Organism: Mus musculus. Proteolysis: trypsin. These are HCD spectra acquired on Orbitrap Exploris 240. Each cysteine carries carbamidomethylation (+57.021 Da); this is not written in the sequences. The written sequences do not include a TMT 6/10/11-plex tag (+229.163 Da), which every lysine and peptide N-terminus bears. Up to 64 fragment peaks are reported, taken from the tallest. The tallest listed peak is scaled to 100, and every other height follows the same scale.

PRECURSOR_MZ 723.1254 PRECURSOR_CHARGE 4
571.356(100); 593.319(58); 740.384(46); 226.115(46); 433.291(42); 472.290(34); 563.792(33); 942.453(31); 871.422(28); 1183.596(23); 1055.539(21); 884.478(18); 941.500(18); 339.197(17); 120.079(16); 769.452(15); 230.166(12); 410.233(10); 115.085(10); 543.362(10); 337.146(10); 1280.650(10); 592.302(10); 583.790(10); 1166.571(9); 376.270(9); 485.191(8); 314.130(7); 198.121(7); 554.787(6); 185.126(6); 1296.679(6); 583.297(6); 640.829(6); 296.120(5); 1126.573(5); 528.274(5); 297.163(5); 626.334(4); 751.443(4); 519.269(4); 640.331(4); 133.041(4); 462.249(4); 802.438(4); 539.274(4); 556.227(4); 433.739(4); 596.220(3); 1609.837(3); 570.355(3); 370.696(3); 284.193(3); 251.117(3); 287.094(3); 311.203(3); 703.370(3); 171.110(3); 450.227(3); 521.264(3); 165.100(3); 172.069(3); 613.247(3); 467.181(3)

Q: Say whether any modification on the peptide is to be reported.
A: No reportable modification.

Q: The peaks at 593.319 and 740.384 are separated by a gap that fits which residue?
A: That is a gap of 147.065, so it matches phenylalanine (F) (residue mass 147.068).

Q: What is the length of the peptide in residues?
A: Its length is 23 residues.

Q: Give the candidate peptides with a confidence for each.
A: LEVPTDGNAGLLAEPQIAMFCGK
Confidence in the match: 99%
Could also be: none in contention

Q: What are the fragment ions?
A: 571.356 b3, 593.319 y3, 740.384 y4, 226.115 int(PQ), 433.291 y2, 472.290 b2, 942.453 y6, 871.422 y5, 1183.596 b10, 1055.539 b8, 884.478 b6, 941.500 b7, 339.197 int(PQI), 120.079 immonium F, 769.452 b5, 230.166 intact tag, 410.233 int(PQIA), 543.362 a3, 1280.650 y9, 592.302 y8++, 583.790 y8-NH3++, 1166.571 b10-NH3, 376.270 y1, 485.191 int(PTDGN), 314.130 int(PTD), 198.121 int(PQ-CO), 185.126 int(LA), 1296.679 b11, 640.829 y9++, 296.120 int(PTD-H2O), 1126.573 b9, 528.274 y7++, 297.163 y3++, 751.443 b5-H2O, 133.041 immonium C(cam), 556.227 int(PTDGNA), 1609.837 b14, 370.696 y4++, 284.193 int(GLL), 287.094 int(DGN), 171.110 int(GL), 172.069 int(GN)

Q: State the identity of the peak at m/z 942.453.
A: For m/z 942.453, the assignment is y6: the last 6 residues (AMFCGK), charge 1+.